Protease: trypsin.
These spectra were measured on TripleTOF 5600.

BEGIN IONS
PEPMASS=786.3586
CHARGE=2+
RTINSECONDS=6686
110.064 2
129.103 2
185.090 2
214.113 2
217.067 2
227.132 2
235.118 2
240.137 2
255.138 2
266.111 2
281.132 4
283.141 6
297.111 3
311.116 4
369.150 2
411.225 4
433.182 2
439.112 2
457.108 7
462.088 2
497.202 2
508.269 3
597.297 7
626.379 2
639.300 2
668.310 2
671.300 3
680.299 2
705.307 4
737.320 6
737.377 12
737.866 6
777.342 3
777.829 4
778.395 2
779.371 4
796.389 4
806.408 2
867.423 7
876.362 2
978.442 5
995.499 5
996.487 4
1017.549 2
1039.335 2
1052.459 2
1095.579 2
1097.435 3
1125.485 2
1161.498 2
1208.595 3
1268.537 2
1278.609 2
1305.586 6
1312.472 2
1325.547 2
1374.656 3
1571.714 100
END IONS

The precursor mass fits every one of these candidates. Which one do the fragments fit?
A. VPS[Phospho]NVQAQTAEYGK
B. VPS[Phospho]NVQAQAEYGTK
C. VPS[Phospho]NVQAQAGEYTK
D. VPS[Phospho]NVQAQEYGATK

Select C (VPS[Phospho]NVQAQAGEYTK). The b and y ion matches total 5 for A, 6 for B, 8 for C and 5 for D.

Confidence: secure
What each peak is: y1-H2O at 129.103 | y3 at 411.225 | y5 at 597.297 | b6 at 705.307 | precursor-H3PO4²⁺ at 737.377 | y7-NH3 at 779.371 | y7 at 796.389 | b8-H3PO4 at 806.408 | y8 at 867.423 | y9 at 995.499 | b11 at 1161.498 | y11 at 1208.595 | y13-H3PO4 at 1374.656 | precursor at 1571.714